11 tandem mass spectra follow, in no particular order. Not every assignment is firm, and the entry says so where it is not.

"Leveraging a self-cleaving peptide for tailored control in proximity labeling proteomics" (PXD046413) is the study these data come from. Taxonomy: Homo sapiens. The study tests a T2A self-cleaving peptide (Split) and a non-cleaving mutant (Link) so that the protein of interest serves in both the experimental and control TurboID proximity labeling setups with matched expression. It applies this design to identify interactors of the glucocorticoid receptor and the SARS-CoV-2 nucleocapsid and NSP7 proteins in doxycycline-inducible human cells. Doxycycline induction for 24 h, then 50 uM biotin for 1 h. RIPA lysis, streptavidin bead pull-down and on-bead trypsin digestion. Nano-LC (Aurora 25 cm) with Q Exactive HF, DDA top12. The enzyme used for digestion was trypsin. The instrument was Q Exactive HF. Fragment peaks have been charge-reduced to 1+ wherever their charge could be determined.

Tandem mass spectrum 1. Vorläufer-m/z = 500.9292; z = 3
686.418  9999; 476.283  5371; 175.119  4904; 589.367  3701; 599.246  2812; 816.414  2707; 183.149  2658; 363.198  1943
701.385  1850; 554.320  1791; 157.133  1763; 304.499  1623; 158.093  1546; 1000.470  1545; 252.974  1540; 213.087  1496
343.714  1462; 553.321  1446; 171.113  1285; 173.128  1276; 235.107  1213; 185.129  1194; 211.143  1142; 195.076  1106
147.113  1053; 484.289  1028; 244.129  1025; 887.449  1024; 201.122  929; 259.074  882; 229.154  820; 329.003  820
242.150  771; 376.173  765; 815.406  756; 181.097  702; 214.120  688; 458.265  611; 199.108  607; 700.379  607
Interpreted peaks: 175.119 (y1 +R) | 363.198 (y3 +TS) | 476.283 (y4 +L) | 589.367 (y5 +L) | 686.418 (y6 +P) | 343.714 (y6²⁺) | 158.093 (y1-NH3) | 213.087 (b2-CH4SO) | 259.074 (b2-H2O) | 599.246 (b5-H2O) | 171.113 (PT-CO internal) | 181.097 (PT-H2O internal) | 183.149 (PL-CO internal) | 199.108 (PT internal) | 211.143 (PL internal)
Peptide candidates:
1. EM[Oxidation]KPDPTPLLTSR	very likely
Mods: oxidation on M2
Cleavages seen: 5 of 12
Organism: Homo sapiens
Observed mass: 1499.766 Da
Order taken from the database: E1-T7, T11-S12

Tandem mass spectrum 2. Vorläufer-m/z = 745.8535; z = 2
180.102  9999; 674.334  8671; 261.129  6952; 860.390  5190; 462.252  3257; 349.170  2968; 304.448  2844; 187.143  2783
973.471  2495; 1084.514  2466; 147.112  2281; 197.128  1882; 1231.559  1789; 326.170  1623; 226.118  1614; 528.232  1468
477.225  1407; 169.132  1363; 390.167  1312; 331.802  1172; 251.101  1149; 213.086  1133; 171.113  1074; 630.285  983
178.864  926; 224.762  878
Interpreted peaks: 147.112 (y1 +K) | 349.170 (y3 +SD) | 462.252 (y4 +L) | 674.334 (y6 +PD) | 860.390 (y8 +GE) | 973.471 (y9 +L) | 261.129 (b2 +LM[Oxidation]) | 390.167 (b3 +E) | 1084.514 (y10-NH3) | 197.128 (b2-CH4SO) | 326.170 (b3-CH4SO) | 171.113 (LG internal) | 213.086 (PD internal)
Peptide candidates:
1. LM[Oxidation]EQLGEPDLSDK	near certain
Mods: oxidation on M2
Cleavages seen: 8 of 12
Organism: Homo sapiens
Observed mass: 1489.692 Da
Order taken from the database: L1-M2, G6-E7, P8-D9, S11-D12

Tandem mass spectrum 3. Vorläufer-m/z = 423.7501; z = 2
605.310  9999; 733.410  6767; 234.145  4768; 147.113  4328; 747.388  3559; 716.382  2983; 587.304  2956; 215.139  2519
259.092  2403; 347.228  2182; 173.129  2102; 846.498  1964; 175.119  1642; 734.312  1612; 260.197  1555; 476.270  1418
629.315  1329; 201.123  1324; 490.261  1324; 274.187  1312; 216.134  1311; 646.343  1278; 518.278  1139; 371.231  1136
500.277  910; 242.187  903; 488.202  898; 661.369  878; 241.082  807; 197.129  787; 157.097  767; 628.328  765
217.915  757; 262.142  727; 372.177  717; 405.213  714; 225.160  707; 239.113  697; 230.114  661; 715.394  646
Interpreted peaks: 147.113 (y1 +K) | 234.145 (y2 +S) | 347.228 (y3 +I) | 476.270 (y4 +E) | 605.310 (y5 +E) | 733.410 (y6 +K) | 242.187 (b2 +LK) | 371.231 (b3 +E) | 500.277 (b4 +E) | 216.134 (y2-H2O) | 587.304 (y5-H2O) | 715.394 (y6-H2O) | 716.382 (y6-NH3) | 225.160 (b2-NH3) | 846.498 (p) | 173.129 (IS-CO internal) | 201.123 (IS internal) | 241.082 (EE-H2O internal) | 259.092 (EE internal) | 372.177 (EEI internal)
Peptide candidates:
1. LKEEISK	very likely
Mods: none
Cleavages seen: 6 of 6
Observed mass: 845.486 Da
Order taken from the database: none

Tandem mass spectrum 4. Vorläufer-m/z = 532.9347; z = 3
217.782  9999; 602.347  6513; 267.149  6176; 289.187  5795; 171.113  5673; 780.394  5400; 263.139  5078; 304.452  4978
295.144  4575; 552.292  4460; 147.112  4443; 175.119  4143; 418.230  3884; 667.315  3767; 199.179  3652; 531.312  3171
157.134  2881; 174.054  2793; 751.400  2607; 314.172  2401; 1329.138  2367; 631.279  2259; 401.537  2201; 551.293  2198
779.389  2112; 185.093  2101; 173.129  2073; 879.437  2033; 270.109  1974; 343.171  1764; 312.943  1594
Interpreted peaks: 147.112 (y1 +K) | 289.187 (y3 +AA) | 418.230 (y4 +E) | 531.312 (y5 +L) | 602.347 (y6 +A) | 295.144 (b2 +FF) | 267.149 (a2) | 314.172 (EAL internal)
Peptide candidates:
1. FFVADTANEALEAAK	very likely
Mods: none
Cleavages seen: 6 of 14
Organism: Homo sapiens
Observed mass: 1595.782 Da
Order taken from the database: V3-E9

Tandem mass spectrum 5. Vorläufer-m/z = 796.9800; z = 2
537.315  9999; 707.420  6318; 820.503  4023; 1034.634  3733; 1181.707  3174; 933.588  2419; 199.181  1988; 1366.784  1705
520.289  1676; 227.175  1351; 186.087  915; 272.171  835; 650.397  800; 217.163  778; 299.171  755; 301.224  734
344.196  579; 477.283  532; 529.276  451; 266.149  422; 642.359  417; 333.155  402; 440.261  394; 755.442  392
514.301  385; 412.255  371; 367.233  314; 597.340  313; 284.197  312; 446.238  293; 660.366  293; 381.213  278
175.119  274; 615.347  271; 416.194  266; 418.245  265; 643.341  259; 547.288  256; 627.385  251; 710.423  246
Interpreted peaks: 175.119 (y1 +R) | 272.171 (y2 +P) | 440.261 (y4 +PA) | 537.315 (y5 +P) | 650.397 (y6 +I) | 707.420 (y7 +G) | 820.503 (y8 +I) | 933.588 (y9 +L) | 1034.634 (y10 +T) | 1181.707 (y11 +F) | 1366.784 (y13 +GQ) | 227.175 (b2 +LL) | 284.197 (b3 +G) | 412.255 (b4 +Q) | 660.366 (b6 +FT) | 520.289 (y5-NH3) | 642.359 (b6-H2O) | 643.341 (b6-NH3) | 755.442 (b7-H2O) | 199.181 (a2) | 186.087 (GQ internal) | 266.149 (PPA internal) | 299.171 (LGQ internal) | 333.155 (GQF internal) | 446.238 (LGQF internal)
Peptide candidates:
1. LLGQFTLIGIPPAPR	near certain
Mods: none
Cleavages seen: 12 of 14
Organism: Homo sapiens
Observed mass: 1591.945 Da
Order taken from the database: P12-A13

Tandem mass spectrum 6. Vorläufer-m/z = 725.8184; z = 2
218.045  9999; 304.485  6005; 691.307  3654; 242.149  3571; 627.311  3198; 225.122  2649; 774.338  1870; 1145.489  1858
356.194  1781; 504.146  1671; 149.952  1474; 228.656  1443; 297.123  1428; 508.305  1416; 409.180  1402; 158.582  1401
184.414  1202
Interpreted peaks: 409.180 (y3 +M[Oxidation]DK) | 691.307 (y6 +PAN) | 242.149 (b2 +LQ) | 356.194 (b3 +N) | 627.311 (y6-CH4SO) | 1145.489 (y11-CH4SO) | 225.122 (b2-NH3)
Peptide candidates:
1. LQNAADM[Oxidation]PANM[Oxidation]DK	very likely
Mods: oxidation on M7 and oxidation on M11
Cleavages seen: 4 of 12
Organism: Homo sapiens
Observed mass: 1449.622 Da
Order taken from the database: L1-Q2, A4-M7, P8-N10, M11-K13

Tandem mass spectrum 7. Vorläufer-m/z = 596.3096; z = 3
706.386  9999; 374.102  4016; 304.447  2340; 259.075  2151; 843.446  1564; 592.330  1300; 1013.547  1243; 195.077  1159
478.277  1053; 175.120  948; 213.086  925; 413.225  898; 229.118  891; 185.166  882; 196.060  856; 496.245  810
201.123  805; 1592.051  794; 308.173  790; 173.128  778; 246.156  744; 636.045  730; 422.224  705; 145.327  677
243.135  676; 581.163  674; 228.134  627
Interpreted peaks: 175.120 (y1 +R) | 496.245 (y4 +FSS) | 706.386 (y6 +PL) | 843.446 (y7 +H) | 422.224 (y7²⁺) | 1013.547 (y9 +GL) | 592.330 (y11²⁺ +GL) | 413.225 (y7-H2O²⁺) | 213.086 (b2-CH4SO) | 259.075 (b2-H2O) | 374.102 (b3-H2O) | 201.123 (DL-CO internal) | 228.134 (GLG internal) | 229.118 (DL internal) | 308.173 (GLH internal)
Peptide candidates:
1. EM[Oxidation]DLVGLGLHPLFSSR	very likely
Mods: oxidation on M2
Cleavages seen: 6 of 15
Organism: Homo sapiens
Observed mass: 1785.907 Da
Order taken from the database: E1-V5, G6-L7, G8-L9, P11-L12, F13-S15

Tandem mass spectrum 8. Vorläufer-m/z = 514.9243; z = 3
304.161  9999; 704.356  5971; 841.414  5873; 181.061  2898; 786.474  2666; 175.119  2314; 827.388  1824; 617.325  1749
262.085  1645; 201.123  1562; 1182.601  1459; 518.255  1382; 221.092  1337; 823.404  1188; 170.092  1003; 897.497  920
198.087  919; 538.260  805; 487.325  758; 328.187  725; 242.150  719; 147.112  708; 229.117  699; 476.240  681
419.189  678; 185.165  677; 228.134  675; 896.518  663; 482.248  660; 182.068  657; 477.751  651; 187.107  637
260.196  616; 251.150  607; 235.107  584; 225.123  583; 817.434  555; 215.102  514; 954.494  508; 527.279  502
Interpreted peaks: 175.119 (y1 +R) | 229.117 (b2 +DL) | 704.356 (b6) | 817.434 (b7 +L) | 954.494 (b8 +H) | 477.751 (b8²⁺) | 201.123 (a2)
Peptide candidates:
1. DLIKSM[Oxidation]LHDDPSR	very likely
Mods: oxidation on M6
Cleavages seen: 5 of 12
Organism: Homo sapiens
Observed mass: 1541.751 Da
Order taken from the database: D1-L2, I3-M6, D9-S12

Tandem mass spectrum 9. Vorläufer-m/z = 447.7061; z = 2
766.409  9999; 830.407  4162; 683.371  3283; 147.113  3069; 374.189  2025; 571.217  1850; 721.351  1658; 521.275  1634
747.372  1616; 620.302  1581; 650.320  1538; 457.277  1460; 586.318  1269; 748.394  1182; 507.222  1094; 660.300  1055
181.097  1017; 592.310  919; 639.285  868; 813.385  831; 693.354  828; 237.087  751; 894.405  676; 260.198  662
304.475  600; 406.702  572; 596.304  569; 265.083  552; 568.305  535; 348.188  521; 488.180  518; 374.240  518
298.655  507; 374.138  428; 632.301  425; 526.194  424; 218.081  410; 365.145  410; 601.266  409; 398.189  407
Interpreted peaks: 147.113 (y1 +K) | 260.198 (y2 +I) | 374.240 (y3 +N) | 521.275 (y4 +M[Oxidation]) | 650.320 (y5 +E) | 747.372 (y6 +P) | 374.189 (y6²⁺) | 374.138 (b3 +M[Oxidation]PE) | 457.277 (y4-CH4SO) | 586.318 (y5-CH4SO) | 632.301 (y5-H2O) | 683.371 (y6-CH4SO) | 181.097 (b2-CH4SO) | 571.217 (b5-CH4SO) | 894.405 (p) | 488.180 (PEM[Oxidation]N internal) | 601.266 (PEM[Oxidation]NI internal)
Peptide candidates:
1. M[Oxidation]PEM[Oxidation]NIK	near certain
Mods: oxidation on M1 and oxidation on M4
Cleavages seen: 6 of 6
Organism: Homo sapiens
Observed mass: 893.398 Da
Order taken from the database: none

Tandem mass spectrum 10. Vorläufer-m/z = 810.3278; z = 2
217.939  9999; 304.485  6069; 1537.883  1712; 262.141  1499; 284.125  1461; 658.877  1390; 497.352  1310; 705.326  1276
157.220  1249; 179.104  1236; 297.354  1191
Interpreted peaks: 262.141 (y2 +DK) | 284.125 (b3 +DPA)
Peptide candidates:
1. DPAAGHTEESM[Oxidation]TDDK	toss-up
Observed mass: 1618.641 Da

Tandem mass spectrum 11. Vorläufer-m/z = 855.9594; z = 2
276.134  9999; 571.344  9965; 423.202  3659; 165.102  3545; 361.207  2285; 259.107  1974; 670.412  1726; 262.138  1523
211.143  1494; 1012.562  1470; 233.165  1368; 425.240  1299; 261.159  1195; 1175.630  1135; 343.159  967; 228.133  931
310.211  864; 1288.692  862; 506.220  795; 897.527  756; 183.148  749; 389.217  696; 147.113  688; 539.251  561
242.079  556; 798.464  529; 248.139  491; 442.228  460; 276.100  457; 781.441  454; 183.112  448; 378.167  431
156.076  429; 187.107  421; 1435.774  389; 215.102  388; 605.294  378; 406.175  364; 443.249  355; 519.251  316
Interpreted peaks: 147.113 (y1 +K) | 262.138 (y2 +D) | 361.207 (y3 +V) | 571.344 (y5 +PI) | 670.412 (y6 +V) | 798.464 (y7 +Q) | 897.527 (y8 +V) | 1012.562 (y9 +D) | 1175.630 (y10 +Y) | 1435.774 (y12 +FL) | 276.134 (b2 +FQ) | 423.202 (b3 +F) | 781.441 (y7-NH3) | 259.107 (b2-NH3) | 406.175 (b3-NH3) | 519.251 (b4-NH3) | 248.139 (a2) | 183.148 (PI-CO internal) | 187.107 (DV-CO internal) | 211.143 (PI internal) | 215.102 (DV internal) | 228.133 (VQ internal) | 233.165 (FL-CO internal) | 261.159 (FL internal) | 310.211 (VPI internal) | 343.159 (DVQ internal) | 378.167 (YDV internal) | 389.217 (QFL internal) | 425.240 (PIVD internal) | 442.228 (DVQV internal) | 506.220 (YDVQ internal) | 539.251 (FLYD internal)
Peptide candidates:
1. FQFLYDVQVPIVDK	near certain
Mods: none
Cleavages seen: 11 of 13
Organism: Homo sapiens
Observed mass: 1709.904 Da
Order taken from the database: F1-Q2, P10-I11